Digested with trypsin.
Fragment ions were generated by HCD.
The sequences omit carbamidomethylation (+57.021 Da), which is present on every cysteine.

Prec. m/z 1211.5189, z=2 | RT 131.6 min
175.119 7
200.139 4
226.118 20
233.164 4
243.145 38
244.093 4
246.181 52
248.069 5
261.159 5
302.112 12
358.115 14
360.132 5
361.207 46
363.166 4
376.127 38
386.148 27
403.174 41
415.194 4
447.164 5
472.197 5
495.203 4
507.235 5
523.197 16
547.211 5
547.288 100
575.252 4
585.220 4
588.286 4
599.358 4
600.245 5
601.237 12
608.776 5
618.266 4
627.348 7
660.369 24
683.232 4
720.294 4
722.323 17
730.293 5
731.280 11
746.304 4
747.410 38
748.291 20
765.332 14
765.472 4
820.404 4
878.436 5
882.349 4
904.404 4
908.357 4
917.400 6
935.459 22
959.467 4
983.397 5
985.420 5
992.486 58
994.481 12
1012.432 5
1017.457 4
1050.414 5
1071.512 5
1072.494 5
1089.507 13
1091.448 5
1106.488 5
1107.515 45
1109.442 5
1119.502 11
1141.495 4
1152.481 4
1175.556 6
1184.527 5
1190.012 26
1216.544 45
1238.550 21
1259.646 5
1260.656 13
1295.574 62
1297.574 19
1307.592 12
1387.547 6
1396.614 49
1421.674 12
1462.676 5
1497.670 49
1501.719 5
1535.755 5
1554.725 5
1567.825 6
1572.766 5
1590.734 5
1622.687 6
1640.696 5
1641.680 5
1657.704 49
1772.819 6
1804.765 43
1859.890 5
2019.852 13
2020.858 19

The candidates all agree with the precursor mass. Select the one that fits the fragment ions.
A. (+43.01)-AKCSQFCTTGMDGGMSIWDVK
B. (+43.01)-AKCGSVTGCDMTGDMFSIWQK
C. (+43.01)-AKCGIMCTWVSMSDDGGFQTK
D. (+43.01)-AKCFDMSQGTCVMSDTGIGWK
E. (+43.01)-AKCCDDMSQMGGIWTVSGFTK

Option A.

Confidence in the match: 95%
Fragment annotation: y2 at 246.181 | y3 at 361.207 | y4 at 547.288 | y5 at 660.369 | y6 at 747.410 | y7 at 878.436 | y8 at 935.459 | y9 at 992.486 | y10 at 1107.515 | y11 at 1238.550 | y12 at 1295.574 | y13 at 1396.614 | y14 at 1497.670 | y15 at 1657.704 | y16 at 1804.765 | y18 at 2019.852 | b2 at 243.145 | b3 at 403.174 | b5 at 618.266 | b6 at 765.332 | y10-H2O at 1089.507 | b2-NH3 at 226.118 | b3-NH3 at 386.148 | b4-H2O at 472.197 | b5-NH3 at 601.237 | b9-H2O at 1109.442 | internal-CS at 248.069 | internal-WD at 302.112 | internal-CSQ-H2O at 358.115 | internal-SQF at 363.166 | internal-CSQ at 376.127 | internal-IWD at 415.194 | internal-CSQF at 523.197 | y18 isotope at 2020.858